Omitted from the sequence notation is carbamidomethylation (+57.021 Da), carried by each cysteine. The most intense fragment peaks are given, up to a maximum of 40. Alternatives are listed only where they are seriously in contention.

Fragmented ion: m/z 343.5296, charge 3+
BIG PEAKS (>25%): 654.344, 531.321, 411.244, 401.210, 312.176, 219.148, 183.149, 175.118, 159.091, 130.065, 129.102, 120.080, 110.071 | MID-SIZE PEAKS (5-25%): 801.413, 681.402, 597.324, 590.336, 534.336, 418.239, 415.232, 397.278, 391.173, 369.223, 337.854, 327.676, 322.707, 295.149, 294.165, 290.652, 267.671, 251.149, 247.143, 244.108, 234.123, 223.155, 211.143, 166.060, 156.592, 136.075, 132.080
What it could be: {"KVFGWVHR": "99%"}
Modified residues: none
Molecular formula: C50H73N15O9
Matched intensity: 71%
Bond coverage: 6 of 7
From protein: Asparagine--tRNA ligase, cytoplasmic (NARS1, O43776)
Protein's organism: Homo sapiens
Neutral mass: 1027.567 Da
Stretches of unproven order: K1-V2
Fragment matches:
110.071,immonium H
120.080,immonium F
156.592,y2++
159.091,immonium W
175.118,y1
211.143,b2-NH3
219.148,VF-CO internal
244.108,GW internal
247.143,VF internal
290.652,y4-NH3++
294.165,y2-H2O
295.149,y2-NH3
312.176,y2
327.676,y5++
337.854,precursor-NH3+++
391.173,FGW internal
401.210,y6++
411.244,y3
415.232,b4-NH3
597.324,y4
654.344,y5
801.413,y6

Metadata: The material is from Homo sapiens. Sample conditions: extract: whole proteome; method: triplex SILAC (light/medium/heavy), basic reversed-phase fractionation, Q Exactive; silac mix: light lenalidomide 1 uM, medium lenalidomide 10 uM, heavy DMSO; fraction: 18. Dissociation method: HCD.